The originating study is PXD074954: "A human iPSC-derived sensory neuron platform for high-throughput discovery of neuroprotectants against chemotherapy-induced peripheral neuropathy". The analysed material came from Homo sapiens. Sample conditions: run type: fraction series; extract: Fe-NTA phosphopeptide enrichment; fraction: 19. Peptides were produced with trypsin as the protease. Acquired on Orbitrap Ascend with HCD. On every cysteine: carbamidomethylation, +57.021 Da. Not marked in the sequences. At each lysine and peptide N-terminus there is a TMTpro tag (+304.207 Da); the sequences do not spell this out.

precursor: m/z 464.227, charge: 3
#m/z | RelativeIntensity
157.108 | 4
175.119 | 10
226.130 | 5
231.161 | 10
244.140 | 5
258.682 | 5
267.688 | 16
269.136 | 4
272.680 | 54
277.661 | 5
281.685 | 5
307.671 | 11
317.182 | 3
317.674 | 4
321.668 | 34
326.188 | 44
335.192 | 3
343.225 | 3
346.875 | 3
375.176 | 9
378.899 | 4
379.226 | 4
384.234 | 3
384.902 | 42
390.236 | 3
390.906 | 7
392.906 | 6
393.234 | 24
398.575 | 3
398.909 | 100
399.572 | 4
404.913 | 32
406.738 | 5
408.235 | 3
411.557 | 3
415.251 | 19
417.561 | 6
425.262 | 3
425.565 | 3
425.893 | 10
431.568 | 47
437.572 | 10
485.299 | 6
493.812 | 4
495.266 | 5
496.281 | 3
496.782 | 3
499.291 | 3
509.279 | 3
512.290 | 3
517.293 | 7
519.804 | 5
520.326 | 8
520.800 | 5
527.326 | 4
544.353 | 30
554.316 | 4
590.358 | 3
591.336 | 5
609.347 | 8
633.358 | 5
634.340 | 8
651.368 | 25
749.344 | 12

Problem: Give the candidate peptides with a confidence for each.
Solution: RT[Phospho]PPGRS[Phospho]R
How sure: 99%

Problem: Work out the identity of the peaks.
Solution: 157.11: y1-18, 175.12: y1, 231.16: b1^2, 244.14: y2-98, 272.68: b2-98^2, 277.66: y5-98^2, 321.67: b2^2, 326.19: y6-98^2, 375.18: y6^2, 408.24: internal PPGR, 431.57: parent-98^3, 544.35: b2-98, 554.32: y5-98, 651.37: y6-98, 749.34: y6

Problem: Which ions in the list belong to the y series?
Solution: y1 and y6.

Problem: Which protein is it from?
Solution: Peptidyl-prolyl cis-trans isomerase G (PPIG, Q13427), residues 610 to 617.

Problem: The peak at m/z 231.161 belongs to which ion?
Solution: m/z 231.161 is labelled b1^2, which refers to the first residue (R), charge 2+.